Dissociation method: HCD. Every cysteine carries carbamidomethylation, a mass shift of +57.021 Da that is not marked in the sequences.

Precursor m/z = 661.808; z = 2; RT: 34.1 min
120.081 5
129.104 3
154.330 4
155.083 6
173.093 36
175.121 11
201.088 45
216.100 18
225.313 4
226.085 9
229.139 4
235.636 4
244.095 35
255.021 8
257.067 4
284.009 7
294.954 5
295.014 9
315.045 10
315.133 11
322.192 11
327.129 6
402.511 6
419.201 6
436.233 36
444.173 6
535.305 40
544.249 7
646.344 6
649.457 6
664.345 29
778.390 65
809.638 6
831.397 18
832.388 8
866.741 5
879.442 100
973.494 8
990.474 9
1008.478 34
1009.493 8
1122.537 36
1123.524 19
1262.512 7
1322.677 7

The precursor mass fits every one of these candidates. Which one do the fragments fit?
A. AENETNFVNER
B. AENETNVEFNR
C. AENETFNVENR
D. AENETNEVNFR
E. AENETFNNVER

D
b and y ions matched: 9 for A, 10 for B, 8 for C, 12 for D and 8 for E.

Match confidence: near certain
Peak assignments: y_1 175.121, y_2 322.192, y_3 436.233, y_4 535.305, y_5 664.345, y_6 778.390, y_7 879.442, y_8 1008.478, y_9 1122.537, b_2 201.088, b_3 315.133, b_4 444.173, y_3-NH3 419.201, y_5-H2O 646.344, y_8-H2O 990.474, a_2 173.093, int. TN 216.100, int. EN-H2O 226.085, int. EN 244.095, immonium F 120.081